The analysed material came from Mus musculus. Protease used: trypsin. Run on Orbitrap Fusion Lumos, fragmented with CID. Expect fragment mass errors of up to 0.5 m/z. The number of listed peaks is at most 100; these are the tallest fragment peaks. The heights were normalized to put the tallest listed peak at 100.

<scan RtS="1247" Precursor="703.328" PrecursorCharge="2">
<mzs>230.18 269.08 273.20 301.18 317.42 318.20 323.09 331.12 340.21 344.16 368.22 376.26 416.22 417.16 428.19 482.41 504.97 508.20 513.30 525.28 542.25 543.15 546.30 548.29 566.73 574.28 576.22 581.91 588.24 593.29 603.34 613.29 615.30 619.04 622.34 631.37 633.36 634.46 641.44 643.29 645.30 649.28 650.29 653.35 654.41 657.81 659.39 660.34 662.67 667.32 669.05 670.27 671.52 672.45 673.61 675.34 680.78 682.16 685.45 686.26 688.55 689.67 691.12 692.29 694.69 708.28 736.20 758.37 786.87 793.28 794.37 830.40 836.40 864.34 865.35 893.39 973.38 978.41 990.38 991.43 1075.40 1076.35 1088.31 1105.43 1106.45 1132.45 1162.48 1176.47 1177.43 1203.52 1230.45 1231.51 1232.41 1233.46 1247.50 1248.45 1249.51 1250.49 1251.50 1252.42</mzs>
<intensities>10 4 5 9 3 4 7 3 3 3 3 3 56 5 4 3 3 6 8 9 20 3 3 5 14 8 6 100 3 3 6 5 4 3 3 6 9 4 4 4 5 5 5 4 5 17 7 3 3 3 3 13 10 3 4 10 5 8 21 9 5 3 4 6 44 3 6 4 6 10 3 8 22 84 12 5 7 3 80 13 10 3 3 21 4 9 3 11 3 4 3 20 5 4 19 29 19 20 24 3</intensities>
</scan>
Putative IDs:
#1 (tmt)-ADC(cam)C(cam)GAPNGVR | 99%
Modified residues: a TMT 6/10/11-plex tag on the N-terminus, carbamidomethylation on C3 and carbamidomethylation on C4
Calculated mass: 1404.6441 Da
Bond coverage: 9 of 10
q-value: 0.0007
Neutral mass: 1404.641 Da
Residues the ladder does not order: P7-N8
Peak assignments:
273.20: a1
301.18: b1
331.12: y3
416.22: b2
417.16: b2 13C
428.19: y4-NH3
525.28: y5-NH3
542.25: y5
543.15: y5 13C
548.29: a3
576.22: b3
613.29: y6
653.35: y7-NH3
670.27: y7
694.69: p-H2O++
708.28: a4
736.20: b4
793.28: b5
794.37: b5 13C
830.40: y8
864.34: b6
865.35: b6 13C
973.38: y9-NH3
990.38: y9
991.43: y9 13C
1075.40: b8
1076.35: b8 13C
1105.43: y10
1106.45: y10 13C
1132.45: b9
1203.52: a10
1231.51: b10
1232.41: b10 13C